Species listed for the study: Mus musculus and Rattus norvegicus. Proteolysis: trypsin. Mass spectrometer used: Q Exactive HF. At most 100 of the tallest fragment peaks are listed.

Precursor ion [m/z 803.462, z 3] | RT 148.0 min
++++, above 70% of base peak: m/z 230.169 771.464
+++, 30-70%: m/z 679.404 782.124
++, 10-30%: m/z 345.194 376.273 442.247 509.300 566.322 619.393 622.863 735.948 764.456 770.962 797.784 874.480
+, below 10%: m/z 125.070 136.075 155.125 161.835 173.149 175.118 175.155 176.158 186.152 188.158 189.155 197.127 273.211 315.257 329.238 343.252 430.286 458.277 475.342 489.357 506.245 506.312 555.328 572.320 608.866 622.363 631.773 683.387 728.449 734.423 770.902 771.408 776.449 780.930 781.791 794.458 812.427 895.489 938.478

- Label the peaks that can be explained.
  376.273 (y1 +K[TMT6plex]), 475.342 (y2 +V), 619.393 (y4 +GS), 734.423 (y5 +D), 938.478 (y7 +GM[Oxidation]), 345.194 (b1 +[TMT6plex]-D), 458.277 (b2 +I), 509.300 (b5(2+) +K[TMT6plex]SD), 566.322 (b6(2+) +N), 622.863 (b7(2+) +I), 679.404 (b8(2+) +L), 735.948 (b9(2+) +L), 764.456 (b10(2+) +G), 895.489 (b12(2+) +M[Oxidation]D), 874.480 (y7-CH4SO), 430.286 (a2), 782.124 (p-CH4SO(3+)), 797.784 (p-NH3(3+)), 230.169 (tag ion)

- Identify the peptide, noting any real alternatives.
  [TMT6plex]-DIK[TMT6plex]SDNILLGM[Oxidation]DGSVK[TMT6plex] [0.90]

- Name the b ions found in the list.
  b1, b2, b5, b6, b7, b8, b9, b10 and b12.

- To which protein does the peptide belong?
  Serine/threonine-protein kinase PAK 1 (Pak1, O88643, Mus musculus), residues 389 to 404; it is shared, with other genes numbering 3.

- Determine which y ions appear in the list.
  y1, y2, y4, y5 and y7.